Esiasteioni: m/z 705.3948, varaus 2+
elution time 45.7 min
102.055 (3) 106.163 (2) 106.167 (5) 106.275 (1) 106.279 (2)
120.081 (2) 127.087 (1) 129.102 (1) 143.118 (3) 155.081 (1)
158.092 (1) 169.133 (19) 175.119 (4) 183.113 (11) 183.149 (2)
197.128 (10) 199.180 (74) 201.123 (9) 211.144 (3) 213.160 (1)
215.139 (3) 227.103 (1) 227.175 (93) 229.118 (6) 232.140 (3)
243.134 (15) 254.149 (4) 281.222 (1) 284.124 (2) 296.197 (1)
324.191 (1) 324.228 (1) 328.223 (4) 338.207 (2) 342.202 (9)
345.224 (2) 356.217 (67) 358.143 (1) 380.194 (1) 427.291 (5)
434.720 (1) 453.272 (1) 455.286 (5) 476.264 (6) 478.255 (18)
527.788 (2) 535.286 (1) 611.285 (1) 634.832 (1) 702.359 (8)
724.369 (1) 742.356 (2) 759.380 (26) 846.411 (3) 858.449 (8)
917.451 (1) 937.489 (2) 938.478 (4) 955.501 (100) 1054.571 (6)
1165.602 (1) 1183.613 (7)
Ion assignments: 175.119 -> y1 +R; 232.140 -> y2 +G; 345.224 -> y3 +L; 476.264 -> y4 +M; 702.359 -> y6 +PE; 759.380 -> y7 +G; 380.194 -> y7++; 858.449 -> y8 +V; 955.501 -> y9 +P; 478.255 -> y9++; 1054.571 -> y10 +V; 527.788 -> y10++; 1183.613 -> y11 +E; 227.175 -> b2 +IL; 356.217 -> b3 +E; 455.286 -> b4 +V; 158.092 -> y1-NH3; 742.356 -> y7-NH3; 937.489 -> y9-H2O; 938.478 -> y9-NH3; 1165.602 -> y11-H2O; 338.207 -> b3-H2O; 199.180 -> a2; 328.223 -> a3; 427.291 -> a4; 127.087 -> internal-GP-CO; 155.081 -> internal-GP; 169.133 -> internal-VP-CO; 197.128 -> internal-VP; 201.123 -> internal-EV-CO; 215.139 -> internal-LE-CO; 227.103 -> internal-PE; 229.118 -> internal-EV; 243.134 -> internal-LE; 254.149 -> internal-PVG; 284.124 -> internal-GPE; 296.197 -> internal-VPV; 324.191 -> internal-LEV-H2O; 342.202 -> internal-LEV; 358.143 -> internal-PEM; 611.285 -> internal-PVGPEM; 102.055 -> immonium E
Candidates:
1) ILEVPVGPEMLGR	secure
Chemical formula: C63H108N16O18S
Cleavages seen: 10 of 12
Protein match: ATP synthase subunit alpha (atpA, B6EHT9)
Protein positions: 94-106
Taxon: Aliivibrio salmonicida
Measured neutral mass: 1408.775 Da
Residues whose order the peaks leave open: P8-E9

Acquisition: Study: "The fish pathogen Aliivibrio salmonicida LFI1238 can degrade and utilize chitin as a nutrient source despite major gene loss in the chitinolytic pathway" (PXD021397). Organism(s): Aliivibrio salmonicida LFI1238. Sample conditions: strain: LFI1238; medium: minimal medium with 1% beta-chitin as sole carbon source; time: mid-exponential phase. The proteins underwent trypsin digestion. These are HCD spectra acquired on Q Exactive.